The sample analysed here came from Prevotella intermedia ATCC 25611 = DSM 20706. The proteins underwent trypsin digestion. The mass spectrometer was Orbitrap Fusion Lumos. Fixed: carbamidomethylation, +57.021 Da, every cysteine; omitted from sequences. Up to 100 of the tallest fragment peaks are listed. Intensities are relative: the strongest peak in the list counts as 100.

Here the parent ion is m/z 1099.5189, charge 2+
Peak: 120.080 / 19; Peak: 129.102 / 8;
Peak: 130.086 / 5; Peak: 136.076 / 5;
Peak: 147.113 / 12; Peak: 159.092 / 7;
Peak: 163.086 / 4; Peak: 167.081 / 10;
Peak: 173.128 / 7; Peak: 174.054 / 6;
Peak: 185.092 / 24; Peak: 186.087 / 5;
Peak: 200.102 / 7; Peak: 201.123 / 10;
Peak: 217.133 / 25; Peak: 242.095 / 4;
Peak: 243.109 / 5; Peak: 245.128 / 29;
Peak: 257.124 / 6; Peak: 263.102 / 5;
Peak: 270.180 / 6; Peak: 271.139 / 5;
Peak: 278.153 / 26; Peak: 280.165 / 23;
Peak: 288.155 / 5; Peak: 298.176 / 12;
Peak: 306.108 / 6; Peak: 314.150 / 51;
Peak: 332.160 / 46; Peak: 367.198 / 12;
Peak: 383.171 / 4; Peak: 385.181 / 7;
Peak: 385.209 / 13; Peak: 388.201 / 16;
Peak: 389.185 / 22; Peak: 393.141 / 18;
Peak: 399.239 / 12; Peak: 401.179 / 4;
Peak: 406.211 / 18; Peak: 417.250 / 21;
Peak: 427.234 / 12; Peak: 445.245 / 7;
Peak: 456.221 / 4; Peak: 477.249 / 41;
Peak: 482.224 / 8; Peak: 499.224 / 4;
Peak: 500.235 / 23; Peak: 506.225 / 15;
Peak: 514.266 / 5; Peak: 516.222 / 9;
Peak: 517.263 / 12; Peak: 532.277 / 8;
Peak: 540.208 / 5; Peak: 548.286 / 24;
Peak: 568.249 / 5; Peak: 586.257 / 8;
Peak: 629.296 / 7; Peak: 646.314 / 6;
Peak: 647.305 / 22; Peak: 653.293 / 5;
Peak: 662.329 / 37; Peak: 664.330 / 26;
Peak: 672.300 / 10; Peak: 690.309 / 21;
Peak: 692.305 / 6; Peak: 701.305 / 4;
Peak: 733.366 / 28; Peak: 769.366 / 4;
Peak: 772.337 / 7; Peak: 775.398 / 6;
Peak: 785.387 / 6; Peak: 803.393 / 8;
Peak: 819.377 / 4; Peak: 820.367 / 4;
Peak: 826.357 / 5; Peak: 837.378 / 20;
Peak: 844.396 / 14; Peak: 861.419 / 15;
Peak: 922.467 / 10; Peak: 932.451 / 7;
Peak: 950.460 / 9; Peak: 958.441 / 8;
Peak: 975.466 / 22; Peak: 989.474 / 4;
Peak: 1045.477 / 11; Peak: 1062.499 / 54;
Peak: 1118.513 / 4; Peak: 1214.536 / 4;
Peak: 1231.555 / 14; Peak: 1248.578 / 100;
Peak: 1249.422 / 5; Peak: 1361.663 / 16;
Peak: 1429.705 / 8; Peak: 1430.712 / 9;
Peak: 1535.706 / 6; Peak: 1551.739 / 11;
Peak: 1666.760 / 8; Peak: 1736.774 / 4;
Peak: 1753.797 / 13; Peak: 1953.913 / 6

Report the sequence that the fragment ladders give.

In neutral form, the 2+ precursor at m/z 1099.5189 has a mass of 2197.023 Da.

From a start of water plus a proton (19.018), the y ions read from the C-terminal end:
y1 147.113: +128.095 = K
y2 278.153: +131.040 = M
y3 406.211: +128.058 = Q
y4 477.249: +71.038 = A
y5 548.286: +71.037 = A
y6 662.329: +114.043 = N
y7 733.366: +71.037 = A
y8 861.419: +128.053 = Q
y9 975.466: +114.047 = N
y10 1062.499: +87.033 = S
y11 1248.578: +186.079 = W
y12 1361.663: +113.085 = L/I
y13 1551.739: +190.076 = W(+3.99)
y14 1666.760: +115.021 = D
y15 1753.797: +87.037 = S
y17 1953.913: +200.116 = a gap that fits L/I + S, or T + V (order open)
From the last y ion to the intact peptide (MH+): 244.12 = a gap that fits F + P, or L/I + M (order open)

b ladder, starting at 1.007 for a proton, read from the N-terminus:
b2 245.128: +244.121 = a gap that fits F + P, or L/I + M (order open)
b3 332.160: +87.032 = S
b4 445.245: +113.085 = L/I
b5 532.277: +87.032 = S
b6 647.305: +115.028 = D
b7 837.378: +190.073 = W(+3.99)
b8 950.460: +113.082 = L/I

The steps fix [244.121]SLSDW[Trp->Kynurenin]LWSNQANAAQMK, where a mass stands for residues that they leave open. Read L as L or I.

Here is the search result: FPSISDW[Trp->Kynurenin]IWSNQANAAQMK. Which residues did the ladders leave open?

The gap of 244.121 is FP, calculated 244.121.
Whole peptide: calculated 2197.026 Da, measured 2197.023.

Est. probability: 90%
Annotated peaks:
120.080 → imm. F
129.102 → y1-H2O
130.086 → y1-NH3
147.113 → y1
159.092 → imm. W
167.081 → PS-H2O internal
173.128 → SI-CO internal
185.092 → PS internal
186.087 → AN internal
200.102 → QA internal
201.123 → SI internal
217.133 → a2
243.109 → NQ internal
245.128 → b2
257.124 → ANA internal
271.139 → AAQ internal
278.153 → y2
280.165 → PSI-H2O internal
288.155 → SIS internal
298.176 → PSI internal
306.108 → DW[Trp->Kynurenin] internal
314.150 → b3-H2O
332.160 → b3
385.181 → QANA internal
385.209 → PSIS internal
388.201 → y3-H2O
389.185 → y3-NH3
393.141 → SDW[Trp->Kynurenin] internal
401.179 → SNQA internal
406.211 → y3
417.250 → a4
427.234 → b4-H2O
445.245 → b4
477.249 → y4
500.235 → PSISD internal
506.225 → ISDW[Trp->Kynurenin] internal
514.266 → b5-H2O
516.222 → WSNQ internal
532.277 → b5
548.286 → y5
629.296 → b6-H2O
647.305 → b6
662.329 → y6
690.309 → PSISDW[Trp->Kynurenin] internal
733.366 → y7
837.378 → b7
844.396 → y8-NH3
861.419 → y8
922.467 → a8
932.451 → b8-H2O
950.460 → b8
958.441 → y9-NH3
975.466 → y9
1045.477 → y10-NH3
1062.499 → y10
1231.555 → y11-NH3
1248.578 → y11
1361.663 → y12
1551.739 → y13
1666.760 → y14
1736.774 → y15-NH3
1753.797 → y15
1953.913 → y17